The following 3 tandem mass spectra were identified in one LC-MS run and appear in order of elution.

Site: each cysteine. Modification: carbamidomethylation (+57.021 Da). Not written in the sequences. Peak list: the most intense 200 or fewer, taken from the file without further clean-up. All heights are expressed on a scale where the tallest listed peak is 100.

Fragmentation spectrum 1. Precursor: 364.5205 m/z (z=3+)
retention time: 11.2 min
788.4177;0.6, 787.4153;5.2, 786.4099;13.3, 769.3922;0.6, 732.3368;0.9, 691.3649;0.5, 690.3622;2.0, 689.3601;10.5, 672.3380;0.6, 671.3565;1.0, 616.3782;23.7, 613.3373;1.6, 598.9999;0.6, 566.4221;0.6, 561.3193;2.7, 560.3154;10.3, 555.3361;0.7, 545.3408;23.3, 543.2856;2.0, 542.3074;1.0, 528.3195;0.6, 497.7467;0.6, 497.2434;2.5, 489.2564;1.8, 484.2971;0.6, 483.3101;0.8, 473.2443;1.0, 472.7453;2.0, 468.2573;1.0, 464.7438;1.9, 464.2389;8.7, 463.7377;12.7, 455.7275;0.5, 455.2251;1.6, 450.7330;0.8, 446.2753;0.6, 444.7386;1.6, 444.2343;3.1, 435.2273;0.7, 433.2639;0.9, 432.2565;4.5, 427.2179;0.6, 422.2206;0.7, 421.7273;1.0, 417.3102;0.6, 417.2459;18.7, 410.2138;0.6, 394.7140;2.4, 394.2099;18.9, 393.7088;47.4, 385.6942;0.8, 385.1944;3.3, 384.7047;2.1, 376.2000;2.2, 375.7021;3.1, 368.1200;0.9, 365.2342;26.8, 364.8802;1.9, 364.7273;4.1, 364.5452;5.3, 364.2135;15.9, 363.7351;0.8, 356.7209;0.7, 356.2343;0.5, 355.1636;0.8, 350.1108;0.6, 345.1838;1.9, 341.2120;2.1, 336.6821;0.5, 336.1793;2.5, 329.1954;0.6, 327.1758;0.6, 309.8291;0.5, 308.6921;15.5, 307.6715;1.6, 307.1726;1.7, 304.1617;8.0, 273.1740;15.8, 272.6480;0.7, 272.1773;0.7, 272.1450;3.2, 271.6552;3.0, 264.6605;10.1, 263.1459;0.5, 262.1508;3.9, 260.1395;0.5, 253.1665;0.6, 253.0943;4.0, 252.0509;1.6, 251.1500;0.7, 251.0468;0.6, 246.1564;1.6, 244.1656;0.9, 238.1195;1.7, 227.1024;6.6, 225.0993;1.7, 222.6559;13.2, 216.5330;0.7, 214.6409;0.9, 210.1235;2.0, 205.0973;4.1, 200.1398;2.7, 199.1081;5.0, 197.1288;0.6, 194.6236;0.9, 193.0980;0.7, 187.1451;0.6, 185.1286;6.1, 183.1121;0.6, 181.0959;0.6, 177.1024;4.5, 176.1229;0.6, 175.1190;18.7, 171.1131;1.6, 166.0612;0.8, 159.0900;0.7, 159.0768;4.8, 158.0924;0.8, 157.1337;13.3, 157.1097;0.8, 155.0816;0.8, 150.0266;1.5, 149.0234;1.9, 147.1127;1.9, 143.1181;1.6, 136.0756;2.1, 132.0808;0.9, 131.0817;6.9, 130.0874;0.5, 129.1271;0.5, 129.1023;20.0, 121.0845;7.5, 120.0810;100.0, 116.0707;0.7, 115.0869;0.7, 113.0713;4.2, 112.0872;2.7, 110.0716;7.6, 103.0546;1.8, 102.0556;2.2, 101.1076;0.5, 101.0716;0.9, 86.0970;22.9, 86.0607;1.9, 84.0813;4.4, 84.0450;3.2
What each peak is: y1 +R (175.1190); y2 +E (304.1617); y3 +K (432.2565); y4 +Q (560.3154); y5 +E (689.3601); y5++ (345.1838); y6 +P (786.4099); y6++ (393.7088); y7++ +T (444.2343); y8++ +G (472.7453); b2 +FG (205.0973); y1-H2O (157.1097); y1-NH3 (158.0924); y4-H2O (542.3074); y4-NH3 (543.2856); y4-H2O++ (271.6552); y4-NH3++ (272.1450); y5-NH3 (672.3380); y5-H2O++ (336.1793); y6-H2O++ (384.7047); y7-H2O++ (435.2273); y8-H2O++ (463.7377); a2 (177.1024); int GT-CO (131.0817); int GT (159.0768); int TP-CO (171.1131); int TP-H2O (181.0959); int TP (199.1081); int PE (227.1024); int PEQ (355.1636); imm. E-H2O (84.0450); imm. K-NH3 (84.0813); imm. Q (101.0716); imm. K (101.1076); imm. E (102.0556); imm. R-NH3 (112.0872); imm. F (120.0810); imm. F 13C (121.0845); y1 13C (176.1229); y4-NH3++ 13C (272.6480); y5-H2O++ 13C (336.6821); y6++ 13C (394.2099); y6++ 13C2 (394.7140); y3 13C (433.2639); y7++ 13C (444.7386); y8-H2O++ 13C (464.2389); y8-H2O++ 13C2 (464.7438); y8++ 13C (473.2443); y4 13C (561.3193); y5 13C (690.3622); y5 13C2 (691.3649); y6 13C (787.4153); y6 13C2 (788.4177)
Suggested sequence: FGTPEQKER
Est. probability: 99%
Modifications: none | Calculated mass: 1090.5407 Da | Protein's organism: Frankia alni

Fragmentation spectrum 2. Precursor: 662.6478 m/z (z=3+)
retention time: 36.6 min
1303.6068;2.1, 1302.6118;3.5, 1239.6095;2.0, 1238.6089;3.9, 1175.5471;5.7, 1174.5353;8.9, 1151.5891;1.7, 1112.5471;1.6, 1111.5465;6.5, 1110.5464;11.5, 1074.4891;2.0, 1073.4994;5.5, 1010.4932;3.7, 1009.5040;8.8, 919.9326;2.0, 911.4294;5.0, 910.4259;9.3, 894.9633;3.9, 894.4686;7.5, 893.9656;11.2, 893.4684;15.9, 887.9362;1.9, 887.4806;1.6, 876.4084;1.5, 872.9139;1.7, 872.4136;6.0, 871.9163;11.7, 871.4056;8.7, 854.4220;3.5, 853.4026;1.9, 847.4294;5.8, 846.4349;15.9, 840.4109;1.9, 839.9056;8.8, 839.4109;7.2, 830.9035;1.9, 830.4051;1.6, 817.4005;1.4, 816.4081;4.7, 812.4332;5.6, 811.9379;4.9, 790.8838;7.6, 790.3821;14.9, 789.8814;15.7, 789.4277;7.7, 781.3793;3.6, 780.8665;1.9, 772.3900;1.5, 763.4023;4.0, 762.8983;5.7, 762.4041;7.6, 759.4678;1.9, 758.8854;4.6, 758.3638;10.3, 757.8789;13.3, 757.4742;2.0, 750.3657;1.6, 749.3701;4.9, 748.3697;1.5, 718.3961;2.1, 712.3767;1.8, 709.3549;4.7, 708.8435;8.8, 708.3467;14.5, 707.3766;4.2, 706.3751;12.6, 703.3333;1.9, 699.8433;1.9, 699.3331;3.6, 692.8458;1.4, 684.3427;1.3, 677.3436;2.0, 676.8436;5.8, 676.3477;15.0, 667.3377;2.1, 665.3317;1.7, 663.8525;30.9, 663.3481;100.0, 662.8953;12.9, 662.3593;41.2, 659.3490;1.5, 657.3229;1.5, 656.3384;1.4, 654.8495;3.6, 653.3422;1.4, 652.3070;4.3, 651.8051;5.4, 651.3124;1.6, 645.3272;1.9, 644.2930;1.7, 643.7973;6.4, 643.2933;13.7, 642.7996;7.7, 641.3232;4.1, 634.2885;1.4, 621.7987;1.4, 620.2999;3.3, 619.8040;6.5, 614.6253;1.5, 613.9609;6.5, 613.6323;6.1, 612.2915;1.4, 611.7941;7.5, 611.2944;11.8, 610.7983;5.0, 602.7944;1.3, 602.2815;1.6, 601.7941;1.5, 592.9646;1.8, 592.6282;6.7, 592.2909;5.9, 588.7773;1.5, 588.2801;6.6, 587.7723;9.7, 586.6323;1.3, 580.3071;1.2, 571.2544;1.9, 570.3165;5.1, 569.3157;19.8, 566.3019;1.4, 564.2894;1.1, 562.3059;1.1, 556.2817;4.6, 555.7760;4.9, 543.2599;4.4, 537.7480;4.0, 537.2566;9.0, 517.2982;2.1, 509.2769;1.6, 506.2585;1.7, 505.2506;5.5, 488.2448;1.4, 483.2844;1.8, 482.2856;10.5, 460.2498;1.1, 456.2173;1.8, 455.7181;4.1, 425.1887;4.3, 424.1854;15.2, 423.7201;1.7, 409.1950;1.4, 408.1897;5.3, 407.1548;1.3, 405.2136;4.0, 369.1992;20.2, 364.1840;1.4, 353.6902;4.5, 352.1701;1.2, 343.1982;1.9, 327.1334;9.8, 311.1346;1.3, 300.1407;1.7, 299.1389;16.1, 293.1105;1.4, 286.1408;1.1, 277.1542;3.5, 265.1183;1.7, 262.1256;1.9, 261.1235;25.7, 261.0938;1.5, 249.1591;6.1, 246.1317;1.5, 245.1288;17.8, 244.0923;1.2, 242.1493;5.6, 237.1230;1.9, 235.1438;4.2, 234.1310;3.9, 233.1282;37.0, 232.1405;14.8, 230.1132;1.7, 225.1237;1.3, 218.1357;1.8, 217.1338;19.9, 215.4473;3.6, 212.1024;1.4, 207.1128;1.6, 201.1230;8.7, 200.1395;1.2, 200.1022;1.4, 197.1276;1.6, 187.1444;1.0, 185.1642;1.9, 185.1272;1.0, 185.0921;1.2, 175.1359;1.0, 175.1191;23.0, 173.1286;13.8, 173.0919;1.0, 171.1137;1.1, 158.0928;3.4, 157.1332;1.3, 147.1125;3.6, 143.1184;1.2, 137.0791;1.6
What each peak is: y1 +R (175.1191); y2 +G (232.1405); y3 +H (369.1992); y4 +I (482.2856); y5 +S (569.3157); y6 +H (706.3751); y6++ (353.6902); y7 +M(ox) (853.4026); y8 +G (910.4259); y8++ (455.7181); y9 +Y (1073.4994); y9++ (537.2566); y10 +T (1174.5353); y10++ (587.7723); y11 +Q (1302.6118); y11++ (651.8051); y12++ +L (708.3467); y13++ +Y (789.8814); y14++ +Y (871.4056); y15++ +P (919.9326); b2 +FP (245.1288); b3 +Y (408.1897); b4 +Y (571.2544); b5 +L (684.3427); y1-NH3 (158.0928); y3-NH3 (352.1701); y4-NH3++ (233.1282); y8-CH4SO (846.4349); y8-CH4SO++ (423.7201); y9-CH4SO++ (505.2506); y10-CH4SO (1110.5464); y10-CH4SO++ (555.7760); y11-CH4SO (1238.6089); y11-CH4SO++ (619.8040); y11-H2O++ (642.7996); y11-NH3++ (643.2933); y12-CH4SO++ (676.3477); y12-H2O++ (699.3331); y12-NH3++ (699.8433); y13-CH4SO++ (757.8789); y13-H2O++ (780.8665); y13-NH3++ (781.3793); y14-CH4SO++ (839.4109); y15-CH4SO++ (887.9362); a2 (217.1338); a4 (543.2599); int SI-CO (173.1286); int SI (201.1230); int QT-H2O (212.1024); int QT (230.1132); int TY-CO (237.1230); int LQ (242.1493); int YL-CO (249.1591); int PY (261.1235); int TY (265.1183); int YL (277.1542); int YY-CO (299.1389); int YY (327.1334); int LQT (343.1982); int YLQ (405.2136); int PYY (424.1854); int YLQT (506.2585); int PYYLQ (665.3317); a2 13C (218.1357); b2 13C (246.1317); int PY 13C (262.1256); int YY-CO 13C (300.1407); b3 13C (409.1950); int PYY 13C (425.1887); y8++ 13C (456.2173); y4 13C (483.2844); y10-CH4SO++ 13C (556.2817); y5 13C (570.3165); y11-CH4SO++ 13C (620.2999); y11-NH3++ 13C (643.7973); y11-NH3++ 13C2 (644.2930); y11++ 13C (652.3070); y12-CH4SO++ 13C (676.8436); y12-CH4SO++ 13C2 (677.3436); y6 13C (707.3766); y12++ 13C (708.8435); y13++ 13C (790.3821); y13++ 13C2 (790.8838); y14-CH4SO++ 13C (839.9056); y14-CH4SO++ 13C2 (840.4109); y8 13C (911.4294); y10-CH4SO 13C (1111.5465); y10-CH4SO 13C2 (1112.5471); y10 13C (1175.5471); y11-CH4SO 13C (1239.6095); y11 13C (1303.6068)
Suggested sequence: FPYYLQTYGM(ox)HSIHGR
Est. probability: 99%
Modifications: oxidation on M10 | Calculated mass: 1984.9254 Da | Protein's organism: Frankia alni

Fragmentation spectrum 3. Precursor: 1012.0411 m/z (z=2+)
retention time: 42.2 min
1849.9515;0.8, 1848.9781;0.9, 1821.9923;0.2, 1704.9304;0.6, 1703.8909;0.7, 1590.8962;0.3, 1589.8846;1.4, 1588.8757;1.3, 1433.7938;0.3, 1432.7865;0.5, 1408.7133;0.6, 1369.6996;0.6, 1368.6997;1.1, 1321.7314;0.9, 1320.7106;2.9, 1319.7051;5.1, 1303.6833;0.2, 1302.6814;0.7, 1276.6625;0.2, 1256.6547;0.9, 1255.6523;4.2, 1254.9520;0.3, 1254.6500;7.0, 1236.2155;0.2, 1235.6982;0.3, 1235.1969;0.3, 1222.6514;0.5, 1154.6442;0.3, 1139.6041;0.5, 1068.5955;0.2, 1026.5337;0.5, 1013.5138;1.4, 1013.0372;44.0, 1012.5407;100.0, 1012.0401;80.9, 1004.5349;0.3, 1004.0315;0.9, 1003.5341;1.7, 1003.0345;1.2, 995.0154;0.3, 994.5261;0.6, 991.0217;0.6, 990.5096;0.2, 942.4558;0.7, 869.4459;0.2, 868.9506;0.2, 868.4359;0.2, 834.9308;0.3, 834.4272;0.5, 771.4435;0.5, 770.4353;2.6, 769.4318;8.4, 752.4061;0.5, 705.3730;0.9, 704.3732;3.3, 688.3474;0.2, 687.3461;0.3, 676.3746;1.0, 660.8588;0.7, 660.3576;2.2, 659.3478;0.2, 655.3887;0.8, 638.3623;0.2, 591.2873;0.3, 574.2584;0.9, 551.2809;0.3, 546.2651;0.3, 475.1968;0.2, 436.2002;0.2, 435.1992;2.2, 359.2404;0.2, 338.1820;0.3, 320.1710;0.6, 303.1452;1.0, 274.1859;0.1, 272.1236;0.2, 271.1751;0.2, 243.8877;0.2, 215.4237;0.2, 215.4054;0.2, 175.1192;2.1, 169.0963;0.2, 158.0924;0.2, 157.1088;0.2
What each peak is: y1 +R (175.1192); y3 +AL (359.2404); y7 (655.3887); y8 +N (769.4318); y11 +AAD (1026.5337); y13 +PV (1222.6514); y14 +P (1319.7051); y14++ (660.3576); y15 +I (1432.7865); y17 +GV (1588.8757); y18 +D (1703.8909); b2 +YR (320.1710); b3 +D (435.1992); b5 +GV (591.2873); b6 +I (704.3732); b10 (1068.5955); b11 +A (1139.6041); b12 +D (1254.6500); b13 +N (1368.6997); b18++ (868.4359); b19 +L (1848.9781); y1-H2O (157.1088); y1-NH3 (158.0924); y2-NH3 (271.1751); y7-NH3 (638.3623); y8-NH3 (752.4061); y14-NH3 (1302.6814); b2-NH3 (303.1452); b4-NH3 (475.1968); b5-NH3 (574.2584); b6-NH3 (687.3461); a6 (676.3746); precursor-H2O++ (1003.0345); precursor-NH3++ (1003.5341); precursor++ (1012.0401); int DGV (272.1236); int PPVAAD (551.2809); b3 13C (436.2002); y14++ 13C (660.8588); b6-NH3 13C (688.3474); b6 13C (705.3730); y8 13C (770.4353); y8 13C2 (771.4435); precursor-NH3++ 13C (1004.0315); precursor-NH3++ 13C2 (1004.5349); precursor++ 13C (1012.5407); precursor++ 13C2 (1013.0372); b12 13C (1255.6523); b12 13C2 (1256.6547); y14-NH3 13C (1303.6833); y14 13C (1320.7106); b13 13C (1369.6996); y15 13C (1433.7938); y17 13C (1589.8846); y17 13C2 (1590.8962)
Suggested sequence: YRDGVIPPVAADNPGAAALR
Est. probability: 99%
Modifications: none | Calculated mass: 2022.0647 Da | Protein's organism: Frankia alni

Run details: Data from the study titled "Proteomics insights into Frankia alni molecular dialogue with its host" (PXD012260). Origin (species): Frankia alni ACN14a. Sample conditions: strain: ACN14a. Digestion was done with trypsin. Spectra were acquired on Q Exactive.